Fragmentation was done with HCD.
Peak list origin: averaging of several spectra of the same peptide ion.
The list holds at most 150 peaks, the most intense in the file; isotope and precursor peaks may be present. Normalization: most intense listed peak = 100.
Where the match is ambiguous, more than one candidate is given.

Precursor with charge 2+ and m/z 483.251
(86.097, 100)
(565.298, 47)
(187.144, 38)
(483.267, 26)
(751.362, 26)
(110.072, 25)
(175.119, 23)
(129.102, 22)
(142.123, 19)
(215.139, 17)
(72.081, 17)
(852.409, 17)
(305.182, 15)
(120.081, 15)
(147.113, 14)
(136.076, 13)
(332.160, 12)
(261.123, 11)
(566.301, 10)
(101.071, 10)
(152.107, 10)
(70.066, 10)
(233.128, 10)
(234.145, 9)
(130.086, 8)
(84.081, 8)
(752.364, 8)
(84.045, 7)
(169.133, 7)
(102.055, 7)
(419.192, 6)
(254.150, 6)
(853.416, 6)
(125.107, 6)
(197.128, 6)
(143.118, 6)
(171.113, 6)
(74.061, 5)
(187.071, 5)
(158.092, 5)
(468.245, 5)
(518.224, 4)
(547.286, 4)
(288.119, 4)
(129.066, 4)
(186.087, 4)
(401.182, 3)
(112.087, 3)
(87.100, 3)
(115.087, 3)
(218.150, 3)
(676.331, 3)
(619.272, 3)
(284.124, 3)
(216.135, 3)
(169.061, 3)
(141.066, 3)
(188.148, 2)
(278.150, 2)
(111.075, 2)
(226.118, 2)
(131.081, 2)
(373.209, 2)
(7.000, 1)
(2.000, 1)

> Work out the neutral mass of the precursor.
M = (m/z − 1.00728) × 2 = 964.487 Da.

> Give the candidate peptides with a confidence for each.
LTGEPYASK (0.99)

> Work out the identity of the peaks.
ion	m/z
P immonium	70.07
T immonium	74.06
E-H2O immonium	84.05
K-NH3 immonium	84.08
L/I immonium	86.10
L/I immonium 13C	87.10
E immonium	102.06
y1-H2O	129.10
y1-NH3	130.09
Y immonium	136.08
y1	147.11
GE-H2O internal	169.06
GE internal	187.07
a2	187.14
a2 13C	188.15
b2-H2O	197.13
b2	215.14
y2-H2O	216.14
PY-CO internal	233.13
y2	234.15
b3-H2O	254.15
PY internal	261.12
GEP internal	284.12
TGE internal	288.12
y3	305.18
PYA internal	332.16
PYAS internal	419.19
y4	468.25
y5-H2O	547.29
y5	565.30
y5 13C	566.30
y6-H2O	676.33
y7	751.36
y7 13C	752.36
y8	852.41
y8 13C	853.42

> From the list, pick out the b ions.
b2.